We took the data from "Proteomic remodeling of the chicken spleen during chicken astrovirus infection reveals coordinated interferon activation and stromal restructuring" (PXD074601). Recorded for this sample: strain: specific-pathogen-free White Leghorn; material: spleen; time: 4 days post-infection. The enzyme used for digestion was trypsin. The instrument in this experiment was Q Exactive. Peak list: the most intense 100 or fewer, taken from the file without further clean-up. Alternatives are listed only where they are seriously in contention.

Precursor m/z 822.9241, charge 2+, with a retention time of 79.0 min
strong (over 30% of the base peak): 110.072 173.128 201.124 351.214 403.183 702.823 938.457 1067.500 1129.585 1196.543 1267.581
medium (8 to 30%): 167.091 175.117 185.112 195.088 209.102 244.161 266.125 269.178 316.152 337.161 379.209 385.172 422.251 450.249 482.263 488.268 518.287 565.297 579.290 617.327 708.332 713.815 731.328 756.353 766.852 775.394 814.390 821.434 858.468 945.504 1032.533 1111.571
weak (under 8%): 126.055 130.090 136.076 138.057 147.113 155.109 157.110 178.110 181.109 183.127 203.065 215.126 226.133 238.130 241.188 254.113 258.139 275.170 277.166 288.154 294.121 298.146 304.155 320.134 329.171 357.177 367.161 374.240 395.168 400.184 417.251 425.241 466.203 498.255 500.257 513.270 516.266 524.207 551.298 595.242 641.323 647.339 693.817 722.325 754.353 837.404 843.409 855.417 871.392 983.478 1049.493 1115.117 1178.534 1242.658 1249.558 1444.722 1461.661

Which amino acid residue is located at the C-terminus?
That is lysine (K).

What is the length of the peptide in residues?
16 residues long.

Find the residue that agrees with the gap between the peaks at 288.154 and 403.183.
Observed difference: 115.029. Matching residue: aspartate (D). Residue mass: 115.027.

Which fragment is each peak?
147.113 (y(1)) | 173.128 (a(2)) | 201.124 (b(2)) | 275.170 (y(2)) | 288.154 (b(3)) | 316.152 (int. ISD) | 357.177 (int. LQD) | 374.240 (y(3)) | 385.172 (b(4)-H2O) | 400.184 (int. PSSGA) | 403.183 (b(4)) | 488.268 (a(5)) | 498.255 (b(5)-H2O) | 513.270 (int. PSSGAL) | 516.266 (b(5)) | 565.297 (y(11)++) | 617.327 (y(5)) | 858.468 (y(8)) | 945.504 (y(9)) | 1032.533 (y(10)) | 1111.571 (y(11)-H2O) | 1129.585 (y(11)) | 1444.722 (y(14))

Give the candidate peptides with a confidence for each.
SISDLPSSGALQDVQK (0.99)
Likely interfering peptide: IAGHAEEYGAETLER [z=2] - 379.209 (b(4)) | 450.249 (b(5)) | 579.290 (b(6)) | 647.339 (y(5)) | 708.332 (b(7)) | 775.394 (y(7)) | 871.392 (b(8)) | 938.457 (y(8)) | 1067.500 (y(9)) | 1196.543 (y(10)) | 1267.581 (y(11)) | 1461.661 (y(13))